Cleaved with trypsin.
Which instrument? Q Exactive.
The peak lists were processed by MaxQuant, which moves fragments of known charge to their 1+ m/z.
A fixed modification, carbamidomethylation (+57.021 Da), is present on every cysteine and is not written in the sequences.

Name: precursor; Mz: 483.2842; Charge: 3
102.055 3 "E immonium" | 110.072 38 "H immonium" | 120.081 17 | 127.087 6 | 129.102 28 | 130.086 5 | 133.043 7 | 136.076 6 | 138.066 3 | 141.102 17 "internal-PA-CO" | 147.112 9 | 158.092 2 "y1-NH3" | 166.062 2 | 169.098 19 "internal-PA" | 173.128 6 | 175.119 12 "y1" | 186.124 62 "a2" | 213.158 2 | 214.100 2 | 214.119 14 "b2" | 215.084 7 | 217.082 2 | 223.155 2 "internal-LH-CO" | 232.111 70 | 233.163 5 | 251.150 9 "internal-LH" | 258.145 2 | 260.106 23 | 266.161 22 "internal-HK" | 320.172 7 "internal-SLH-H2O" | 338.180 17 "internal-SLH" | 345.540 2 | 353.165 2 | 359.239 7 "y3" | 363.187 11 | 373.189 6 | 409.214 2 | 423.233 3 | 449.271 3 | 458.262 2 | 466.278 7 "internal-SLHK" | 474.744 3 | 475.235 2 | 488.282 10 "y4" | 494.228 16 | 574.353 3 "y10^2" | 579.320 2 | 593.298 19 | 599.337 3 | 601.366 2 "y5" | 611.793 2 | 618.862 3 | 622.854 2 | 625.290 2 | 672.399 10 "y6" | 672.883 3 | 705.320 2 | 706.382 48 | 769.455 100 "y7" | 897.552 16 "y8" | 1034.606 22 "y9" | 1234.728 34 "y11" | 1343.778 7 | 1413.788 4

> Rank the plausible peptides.
NVSLHKPALEALR
ID confidence: 99%

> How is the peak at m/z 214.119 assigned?
m/z 214.119 is due to b2, that is, the first 2 residues (NV), charge 1+.

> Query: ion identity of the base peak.
You are looking at y7 at m/z 769.455, which corresponds to the last 7 residues (PALEALR), charge 1+.